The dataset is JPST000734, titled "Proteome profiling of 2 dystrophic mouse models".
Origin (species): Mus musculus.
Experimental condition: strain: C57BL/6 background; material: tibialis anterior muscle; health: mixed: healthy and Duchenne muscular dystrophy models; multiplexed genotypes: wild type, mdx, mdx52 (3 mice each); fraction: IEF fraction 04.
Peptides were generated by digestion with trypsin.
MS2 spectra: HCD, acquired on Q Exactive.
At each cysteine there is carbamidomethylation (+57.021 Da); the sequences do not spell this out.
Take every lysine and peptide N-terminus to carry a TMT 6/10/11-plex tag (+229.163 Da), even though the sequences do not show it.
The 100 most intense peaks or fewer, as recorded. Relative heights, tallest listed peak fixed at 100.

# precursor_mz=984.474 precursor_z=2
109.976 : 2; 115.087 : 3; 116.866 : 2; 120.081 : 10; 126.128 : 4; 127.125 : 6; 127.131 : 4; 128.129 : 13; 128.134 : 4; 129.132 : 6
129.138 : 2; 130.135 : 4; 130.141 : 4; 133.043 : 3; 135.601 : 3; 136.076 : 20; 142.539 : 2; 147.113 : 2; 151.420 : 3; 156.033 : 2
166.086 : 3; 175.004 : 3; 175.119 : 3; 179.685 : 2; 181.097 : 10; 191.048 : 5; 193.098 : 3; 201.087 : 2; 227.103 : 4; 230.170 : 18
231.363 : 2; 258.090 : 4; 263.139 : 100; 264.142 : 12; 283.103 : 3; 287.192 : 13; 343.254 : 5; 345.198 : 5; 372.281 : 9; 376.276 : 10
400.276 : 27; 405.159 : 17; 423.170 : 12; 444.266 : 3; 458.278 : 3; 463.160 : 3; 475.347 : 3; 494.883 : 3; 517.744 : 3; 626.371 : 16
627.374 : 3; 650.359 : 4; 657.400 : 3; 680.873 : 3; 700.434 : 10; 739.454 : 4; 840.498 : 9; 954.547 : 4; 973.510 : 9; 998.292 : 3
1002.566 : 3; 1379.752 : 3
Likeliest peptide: GLPELTNENGQYCPF
ID confidence: 99%
Could also be: nothing close
PTMs: only the fixed ones
Elemental formula: C84[13C]4H131N20[15N]O28S
Theoretical neutral mass: 1966.9298 Da
Matched intensity: 72%
Backbone bonds with an ion: 9 of 14
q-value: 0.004
Protein's organism: Mus musculus
Observed mass: 1966.933 Da
Residues whose order the peaks leave open: P3-E4, E8-Y12
Fragment assignments: Imm-F at 120.081; reporter ion at 126.128; reporter ion at 127.125; reporter ion at 127.131; reporter ion at 128.129; reporter ion at 128.134; reporter ion at 129.132; reporter ion at 129.138; reporter ion at 130.135; reporter ion at 130.141; Imm-C(cam) at 133.043; Imm-Y at 136.076; y1 at 166.086; int(PE) at 227.103; cleaved tag at 230.170; int(CP) at 258.090; y2 at 263.139; y2 iso1 at 264.142; b1 at 287.192; a2 at 372.281; b2 at 400.276; y3-18 at 405.159; y3 at 423.170; b4 at 626.371; b4 iso1 at 627.374; b5 at 739.454; b6 at 840.498; b7 at 954.547